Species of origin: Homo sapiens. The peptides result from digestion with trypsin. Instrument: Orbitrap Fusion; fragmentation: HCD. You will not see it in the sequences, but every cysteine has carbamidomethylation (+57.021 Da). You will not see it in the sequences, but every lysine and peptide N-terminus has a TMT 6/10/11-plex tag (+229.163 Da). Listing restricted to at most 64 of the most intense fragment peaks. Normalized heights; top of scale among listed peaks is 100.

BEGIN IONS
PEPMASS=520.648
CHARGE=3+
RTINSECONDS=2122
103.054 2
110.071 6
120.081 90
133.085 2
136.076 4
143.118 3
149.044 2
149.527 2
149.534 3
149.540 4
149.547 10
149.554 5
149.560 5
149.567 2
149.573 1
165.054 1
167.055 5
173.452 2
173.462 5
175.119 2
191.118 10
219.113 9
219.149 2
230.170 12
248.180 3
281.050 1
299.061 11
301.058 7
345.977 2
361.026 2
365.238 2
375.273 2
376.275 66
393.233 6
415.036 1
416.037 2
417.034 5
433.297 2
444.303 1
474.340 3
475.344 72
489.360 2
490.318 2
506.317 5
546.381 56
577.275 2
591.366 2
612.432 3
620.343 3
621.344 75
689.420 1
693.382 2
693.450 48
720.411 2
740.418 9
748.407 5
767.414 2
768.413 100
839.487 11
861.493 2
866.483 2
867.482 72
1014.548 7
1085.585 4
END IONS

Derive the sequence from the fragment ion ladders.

The precursor is at m/z 520.648, its charge is 3+, and its neutral mass is 1558.922 Da.

The y ions, taken from the C-terminus, build up from water plus a proton (19.018):
y1 376.275: +357.257 = K(+229.16)
y2 475.344: +99.069 = V
y3 546.381: +71.037 = A
y4 693.450: +147.069 = F
Difference between MH+ and the last y ion: 866.48 = a gap, left open

b series from the N-terminal end, starting value H+ (1.007):
b1 393.233: +392.226 = Y with the terminal +229.16
b2 506.317: +113.084 = L/I
b3 621.344: +115.027 = D
b4 768.413: +147.069 = F
b5 867.482: +99.069 = V
b6 1014.548: +147.066 = F
b7 1085.585: +71.037 = A
Last b ion to whole peptide (MH+, less water): 456.33 = maybe K(+229.16) + V; order not shown

Spectrum assigned to YLDFVFAVK (calc. 1558.916 Da). Caveat: nothing in these steps tells L from I.

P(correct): 99%
Labelled peaks: 120.081 -> immonium F; 136.076 -> immonium Y; 191.118 -> int(FA-CO); 219.113 -> int(FA); 230.170 -> tag ion; 365.238 -> a1; 376.275 -> y1; 393.233 -> b1; 475.344 -> y2; 506.317 -> b2; 546.381 -> y3; 621.344 -> b3; 693.450 -> y4; 740.418 -> a4; 768.413 -> b4; 839.487 -> a5; 867.482 -> b5; 1014.548 -> b6; 1085.585 -> b7